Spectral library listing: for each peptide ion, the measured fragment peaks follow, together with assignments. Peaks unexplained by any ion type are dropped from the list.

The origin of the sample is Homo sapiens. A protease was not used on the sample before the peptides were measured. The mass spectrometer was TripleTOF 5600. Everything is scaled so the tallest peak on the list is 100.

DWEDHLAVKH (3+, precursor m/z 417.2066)
110.069(9%) (immonium H)
156.074(14%) (y1)
274.118(21%) (a2)
284.184(2%) (y5²⁺)
302.113(6%) (b2)
364.124(5%) (internal-EDH-H2O)
366.181(2%) (internal-DHL)
382.139(4%) (internal-EDH)
410.227(5%) (y7²⁺)
454.276(3%) (y4)
495.223(2%) (internal-EDHL)
567.359(3%) (y5)
930.486(11%) (y8-H2O)
948.491(31%) (y8)
1117.536(3%) (y9-NH3)
1134.567(4%) (y9)
1249.601(100%) (p)
P(correct): 99%